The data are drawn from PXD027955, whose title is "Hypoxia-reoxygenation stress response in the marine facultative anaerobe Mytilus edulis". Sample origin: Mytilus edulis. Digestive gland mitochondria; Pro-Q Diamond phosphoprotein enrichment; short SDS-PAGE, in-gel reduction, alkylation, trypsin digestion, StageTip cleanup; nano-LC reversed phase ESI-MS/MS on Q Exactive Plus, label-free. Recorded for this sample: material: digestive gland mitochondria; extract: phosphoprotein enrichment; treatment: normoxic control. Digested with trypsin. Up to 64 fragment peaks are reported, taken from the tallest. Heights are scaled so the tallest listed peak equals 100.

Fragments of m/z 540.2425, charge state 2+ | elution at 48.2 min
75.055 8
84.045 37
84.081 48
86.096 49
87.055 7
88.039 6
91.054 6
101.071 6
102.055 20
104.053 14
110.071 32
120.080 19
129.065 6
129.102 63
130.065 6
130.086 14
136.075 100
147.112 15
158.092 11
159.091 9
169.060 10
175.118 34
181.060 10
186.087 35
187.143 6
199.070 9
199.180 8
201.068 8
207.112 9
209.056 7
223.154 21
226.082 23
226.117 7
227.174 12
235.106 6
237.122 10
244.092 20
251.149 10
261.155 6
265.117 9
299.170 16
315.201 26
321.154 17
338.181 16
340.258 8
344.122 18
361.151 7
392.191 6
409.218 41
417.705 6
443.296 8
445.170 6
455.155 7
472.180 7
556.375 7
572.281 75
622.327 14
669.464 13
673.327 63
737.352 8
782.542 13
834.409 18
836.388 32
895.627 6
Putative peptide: ENYTYAYR - 0.99
Modified residues: none
Formula: C49H66N12O16
Calculated monoisotopic mass: 1078.4720 Da
Protein match: Dyp-type peroxidase C-terminal domain-containing protein (MEDL_40324, A0A8S3T675)
Location: 158-165
Observed mass: 1078.470 Da
Order taken from the database: E1-N2
Fragment annotation: 84.045 -> immonium E-H2O, 87.055 -> immonium N, 102.055 -> a1, 136.075 -> immonium Y, 158.092 -> y1-NH3, 175.118 -> y1, 226.082 -> b2-H2O, 244.092 -> b2, 321.154 -> y2-NH3, 338.181 -> y2, 392.191 -> y3-NH3, 409.218 -> y3, 572.281 -> y4, 673.327 -> y5, 836.388 -> y6